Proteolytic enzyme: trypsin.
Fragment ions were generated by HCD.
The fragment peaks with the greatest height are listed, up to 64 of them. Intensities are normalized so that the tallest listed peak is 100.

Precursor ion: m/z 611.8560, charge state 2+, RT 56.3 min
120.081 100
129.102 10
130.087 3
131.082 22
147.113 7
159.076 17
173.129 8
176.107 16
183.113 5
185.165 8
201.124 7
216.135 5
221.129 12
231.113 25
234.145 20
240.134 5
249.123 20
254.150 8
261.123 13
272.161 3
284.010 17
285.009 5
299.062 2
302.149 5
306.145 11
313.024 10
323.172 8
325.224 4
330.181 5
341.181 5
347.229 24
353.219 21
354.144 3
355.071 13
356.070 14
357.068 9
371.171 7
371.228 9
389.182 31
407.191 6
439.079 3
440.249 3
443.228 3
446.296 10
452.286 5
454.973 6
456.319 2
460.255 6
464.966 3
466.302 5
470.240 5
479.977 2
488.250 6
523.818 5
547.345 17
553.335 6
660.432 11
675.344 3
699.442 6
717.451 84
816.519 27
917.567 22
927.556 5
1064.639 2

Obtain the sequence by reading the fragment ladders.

Charge 2+ and m/z 611.8560 put the neutral mass of the precursor at 1221.697 Da.

From the C-terminus, the y series, with water plus one proton (19.018) as its origin:
y1 147.113: +128.095 = K
y2 234.145: +87.032 = S
y3 347.229: +113.084 = L/I
y4 446.296: +99.067 = V
y5 547.345: +101.049 = T
y6 660.432: +113.087 = L/I
y7 717.451: +57.019 = G
y8 816.519: +99.068 = V
y9 917.567: +101.048 = T
y10 1064.639: +147.072 = F
From the last y ion up to MH+: 158.07 = a gap that fits A + S, or G + T (order open)

b series from the N-terminal end, starting value H+ (1.007):
b2 159.076: +158.069 = a gap that fits A + S, or G + T (order open)
b3 306.145: +147.069 = F
b4 407.191: +101.046 = T

Partial sequence: [158.069]FTVGLTVLSK. Leu and Ile weigh the same, so both are written L.

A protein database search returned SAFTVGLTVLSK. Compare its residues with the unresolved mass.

SA accounts for the 158.069 gap (calc. 158.069).
The whole peptide comes to 1221.697 Da, against 1221.697 measured.

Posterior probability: 0.99
Peak annotations: 120.081 is imm. F, 129.102 is y1-H2O, 130.087 is y1-NH3, 131.082 is a2, 147.113 is y1, 159.076 is b2, 173.129 is TV-CO internal, 183.113 is TV-H2O internal, 201.124 is TV internal, 216.135 is y2-H2O, 221.129 is FT-CO internal, 231.113 is FT-H2O internal, 234.145 is y2, 249.123 is FT internal, 254.150 is GLT-H2O internal, 272.161 is GLT internal, 306.145 is b3, 347.229 is y3, 371.228 is TVGL internal, 389.182 is b4-H2O, 407.191 is b4, 446.296 is y4, 488.250 is b5-H2O, 523.818 is y10-H2O 2+, 547.345 is y5, 660.432 is y6, 699.442 is y7-H2O, 717.451 is y7, 816.519 is y8, 917.567 is y9, 1064.639 is y10